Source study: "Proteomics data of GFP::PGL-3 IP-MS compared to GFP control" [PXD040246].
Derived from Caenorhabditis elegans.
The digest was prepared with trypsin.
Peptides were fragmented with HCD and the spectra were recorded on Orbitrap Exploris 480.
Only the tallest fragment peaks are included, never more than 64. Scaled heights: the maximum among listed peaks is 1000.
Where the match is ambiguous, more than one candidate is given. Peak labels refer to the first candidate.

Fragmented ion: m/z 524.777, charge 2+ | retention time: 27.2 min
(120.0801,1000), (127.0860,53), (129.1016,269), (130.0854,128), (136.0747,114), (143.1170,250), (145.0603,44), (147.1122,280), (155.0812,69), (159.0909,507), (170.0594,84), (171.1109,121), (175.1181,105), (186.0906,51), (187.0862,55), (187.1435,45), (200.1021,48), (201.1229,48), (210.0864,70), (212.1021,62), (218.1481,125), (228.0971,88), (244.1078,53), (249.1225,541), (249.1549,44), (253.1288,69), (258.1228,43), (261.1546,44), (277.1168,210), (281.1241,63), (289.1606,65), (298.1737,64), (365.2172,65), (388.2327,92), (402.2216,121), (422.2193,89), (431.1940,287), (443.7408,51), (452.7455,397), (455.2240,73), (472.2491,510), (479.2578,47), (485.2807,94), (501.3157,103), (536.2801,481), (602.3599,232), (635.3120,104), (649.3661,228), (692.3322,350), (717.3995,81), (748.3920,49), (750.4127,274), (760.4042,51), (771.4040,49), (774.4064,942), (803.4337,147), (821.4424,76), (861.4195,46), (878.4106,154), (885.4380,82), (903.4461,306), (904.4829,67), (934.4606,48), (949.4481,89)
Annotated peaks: y1+ (147.1122), y2+ (218.1481), y3+ (365.2172), y4+ (479.2578), y5+ (536.2801), y6+ (649.3661), y7+ (750.4127), y8+ (821.4424), y9+ (904.4829), y9++ (452.7455), b2+ (145.0603), b3+ (228.0971), y1-H2O+ (129.1016), y1-NH3+ (130.0854), y2-NH3+ (201.1229), y8-H2O+ (803.4337), y8-H2O++ (402.2216), y9-H2O++ (443.7408), b3-H2O+ (210.0864), b4-H2O+ (281.1241), a3+ (200.1021), imm F (120.0801)
Proposed sequence: GST(-18.01)ATLGNFAK, 90%
PTMs: dehydration on T3 | Chemical formula: C46H73N13O15 | Backbone bonds with an ion: 9 of 10 | Protein match: Small ribosomal subunit protein uS5 (rps-2, P51403) | Protein positions: 224-234 | Species: Caenorhabditis elegans | Observed mass: 1047.539 Da